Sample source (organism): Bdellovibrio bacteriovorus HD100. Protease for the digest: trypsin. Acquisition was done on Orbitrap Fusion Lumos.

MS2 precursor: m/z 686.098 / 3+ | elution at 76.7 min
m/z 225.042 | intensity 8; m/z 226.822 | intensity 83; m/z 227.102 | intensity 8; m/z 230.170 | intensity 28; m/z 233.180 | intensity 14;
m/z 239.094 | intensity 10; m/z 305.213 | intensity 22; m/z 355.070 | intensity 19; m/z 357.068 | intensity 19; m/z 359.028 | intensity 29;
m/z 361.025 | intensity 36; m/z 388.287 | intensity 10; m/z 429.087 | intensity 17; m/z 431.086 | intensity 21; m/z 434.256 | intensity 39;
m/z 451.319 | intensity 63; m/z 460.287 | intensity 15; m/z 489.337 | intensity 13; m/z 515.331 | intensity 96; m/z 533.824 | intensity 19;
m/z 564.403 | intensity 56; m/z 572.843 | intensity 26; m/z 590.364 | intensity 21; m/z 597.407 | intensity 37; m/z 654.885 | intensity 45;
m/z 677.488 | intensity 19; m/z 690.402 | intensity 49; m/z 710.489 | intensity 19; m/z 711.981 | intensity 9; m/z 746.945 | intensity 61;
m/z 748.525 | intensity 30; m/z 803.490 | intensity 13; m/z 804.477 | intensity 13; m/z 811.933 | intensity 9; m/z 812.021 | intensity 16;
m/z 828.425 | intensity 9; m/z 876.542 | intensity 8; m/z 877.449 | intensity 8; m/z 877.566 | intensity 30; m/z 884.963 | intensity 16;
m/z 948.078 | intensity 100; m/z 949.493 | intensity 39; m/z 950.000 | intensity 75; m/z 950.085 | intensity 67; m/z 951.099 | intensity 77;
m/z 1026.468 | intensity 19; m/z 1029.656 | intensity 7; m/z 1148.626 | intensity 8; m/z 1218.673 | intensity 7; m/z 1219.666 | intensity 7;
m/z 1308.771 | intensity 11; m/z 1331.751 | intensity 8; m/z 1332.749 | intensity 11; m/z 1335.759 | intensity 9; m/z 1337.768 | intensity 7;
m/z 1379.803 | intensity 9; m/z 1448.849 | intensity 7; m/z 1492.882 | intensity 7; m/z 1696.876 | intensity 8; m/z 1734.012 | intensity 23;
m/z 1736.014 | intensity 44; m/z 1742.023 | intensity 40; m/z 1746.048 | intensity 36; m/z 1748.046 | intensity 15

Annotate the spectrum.
y1	451.32
b8++	746.95
y2	564.40
b7++	690.40
b6++	654.89
b1	434.26
y4	748.53
y5	877.57
intact tag	305.21
b5++	590.36
y3	677.49
b4++	533.82
y9++	812.02
b9++	803.49
int EK(+304.21)IE	804.48
b6	1308.77
y7++	711.98
b7	1379.80
b8	1492.88

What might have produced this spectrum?
(+304.21)-EAEK(+304.21)IEAILK(+304.21)
Chance of being right: 0.99

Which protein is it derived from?
Acriflavin resistance protein (B9G79_12980, A0A1Z3NAF2), residues 589 to 598.